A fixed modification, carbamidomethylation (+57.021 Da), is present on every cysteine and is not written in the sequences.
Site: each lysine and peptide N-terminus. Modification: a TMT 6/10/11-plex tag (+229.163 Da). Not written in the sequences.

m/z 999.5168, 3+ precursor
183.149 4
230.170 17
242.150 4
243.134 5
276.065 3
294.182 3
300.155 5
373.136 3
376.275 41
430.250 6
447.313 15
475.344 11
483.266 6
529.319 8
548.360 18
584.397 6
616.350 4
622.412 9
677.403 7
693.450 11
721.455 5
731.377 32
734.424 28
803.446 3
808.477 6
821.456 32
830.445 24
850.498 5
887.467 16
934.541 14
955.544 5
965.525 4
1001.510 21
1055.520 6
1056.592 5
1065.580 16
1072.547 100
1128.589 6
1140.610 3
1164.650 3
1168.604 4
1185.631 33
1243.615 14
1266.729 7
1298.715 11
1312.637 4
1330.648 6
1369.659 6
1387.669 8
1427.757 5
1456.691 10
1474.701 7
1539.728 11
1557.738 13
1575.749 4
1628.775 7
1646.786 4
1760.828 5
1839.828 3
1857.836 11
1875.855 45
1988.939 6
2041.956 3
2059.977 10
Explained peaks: {"y1 +K": 376.275, "y2 +A": 447.313, "y3 +T": 548.360, "y4 +E": 677.403, "y5 +G": 734.424, "y6 +S": 821.456, "y7 +L": 934.541, "y8 +M": 1065.580, "y9 +V": 1164.650, "b2 +AE": 430.250, "b3 +V": 529.319, "b4 +S": 616.350, "b5 +D": 731.377, "b6 +V": 830.445, "b7 +G": 887.467, "b8 +N": 1001.510, "b9 +A": 1072.547, "b10 +I": 1185.631, "b11 +L": 1298.715, "b12 +E": 1427.757, "y6-H2O": 803.446, "b9-NH3": 1055.520, "b10-NH3": 1168.604, "internal LE": 243.134, "internal DC": 276.065, "internal LEG": 300.155, "internal EGAD": 373.136, "whole tag": 230.170}
Suggested sequence: AEVSDVGNAILEGADCVMLSGETAK via the M+2 peak
Certainty: near certain, 99%
Elemental formula: C120[13C]8H214N30[15N]2O45S2; Intensity explained: 63%; Order taken from the database: A1-E2, G13-C16

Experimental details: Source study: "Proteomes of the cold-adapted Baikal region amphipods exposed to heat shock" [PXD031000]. Experimental condition: organism: Eulimnogammarus verrucosus; material: whole body; mixed conditions: heat shock (24.6 °C, 24 h), control 6 °C before and after exposition, pooled reference. The sample was digested using trypsin. Note that the instrument was Q Exactive. The peak lists were processed by MaxQuant, which moves fragments of known charge to their 1+ m/z.